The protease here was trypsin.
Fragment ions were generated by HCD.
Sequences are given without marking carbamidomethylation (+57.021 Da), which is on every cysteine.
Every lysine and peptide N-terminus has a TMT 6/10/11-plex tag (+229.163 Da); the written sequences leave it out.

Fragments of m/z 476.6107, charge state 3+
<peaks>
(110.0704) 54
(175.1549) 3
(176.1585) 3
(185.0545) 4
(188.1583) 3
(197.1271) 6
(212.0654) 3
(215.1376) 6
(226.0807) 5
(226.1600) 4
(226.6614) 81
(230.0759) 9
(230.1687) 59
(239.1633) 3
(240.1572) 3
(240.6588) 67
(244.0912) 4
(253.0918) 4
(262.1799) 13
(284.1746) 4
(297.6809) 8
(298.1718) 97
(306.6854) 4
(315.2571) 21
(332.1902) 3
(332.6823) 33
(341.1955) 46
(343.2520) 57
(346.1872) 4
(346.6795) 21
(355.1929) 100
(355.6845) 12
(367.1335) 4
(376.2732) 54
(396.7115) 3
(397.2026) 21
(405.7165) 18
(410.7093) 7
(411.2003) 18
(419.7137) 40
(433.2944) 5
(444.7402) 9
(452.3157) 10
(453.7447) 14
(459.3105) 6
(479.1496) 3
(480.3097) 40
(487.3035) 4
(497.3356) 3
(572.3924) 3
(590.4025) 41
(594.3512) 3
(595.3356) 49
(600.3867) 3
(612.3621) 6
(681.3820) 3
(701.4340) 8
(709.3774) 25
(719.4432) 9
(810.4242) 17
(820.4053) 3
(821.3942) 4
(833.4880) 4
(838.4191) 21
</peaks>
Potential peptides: {"LHDNEITK": "99%"}
Error: -5.8 ppm
Neutral mass: 1426.810 Da
What each peak is:
<peaks>
(110.0704) 54 H immonium
(175.1549) 3 ?
(176.1585) 3 ?
(185.0545) 4 ?
(188.1583) 3 ?
(197.1271) 6 int. IT-H2O
(212.0654) 3 ?
(215.1376) 6 int. IT
(226.0807) 5 int. NE-H2O
(226.1600) 4 ?
(226.6614) 81 ?
(230.0759) 9 int. DN
(230.1687) 59 intact tag
(239.1633) 3 y_2++
(240.1572) 3 ?
(240.6588) 67 b_2++
(244.0912) 4 int. NE
(253.0918) 4 int. HD
(262.1799) 13 ?
(284.1746) 4 ?
(297.6809) 8 ?
(298.1718) 97 b_3++
(306.6854) 4 ?
(315.2571) 21 a_1
(332.1902) 3 ?
(332.6823) 33 ?
(341.1955) 46 ?
(343.2520) 57 b_1
(346.1872) 4 b_4-H2O++
(346.6795) 21 b_4-NH3++
(355.1929) 100 b_4++
(355.6845) 12 ?
(367.1335) 4 int. HDN
(376.2732) 54 y_1
(396.7115) 3 ?
(397.2026) 21 ?
(405.7165) 18 ?
(410.7093) 7 b_5-H2O++
(411.2003) 18 b_5-NH3++
(419.7137) 40 b_5++
(433.2944) 5 ?
(444.7402) 9 ?
(452.3157) 10 a_2
(453.7447) 14 ?
(459.3105) 6 y_2-H2O
(479.1496) 3 ?
(480.3097) 40 b_2
(487.3035) 4 ?
(497.3356) 3 ?
(572.3924) 3 y_3-H2O
(590.4025) 41 y_3
(594.3512) 3 ?
(595.3356) 49 b_3
(600.3867) 3 ?
(612.3621) 6 ?
(681.3820) 3 a_4
(701.4340) 8 y_4-H2O
(709.3774) 25 b_4
(719.4432) 9 y_4
(810.4242) 17 a_5
(820.4053) 3 b_5-H2O
(821.3942) 4 b_5-NH3
(833.4880) 4 y_5
(838.4191) 21 b_5
</peaks>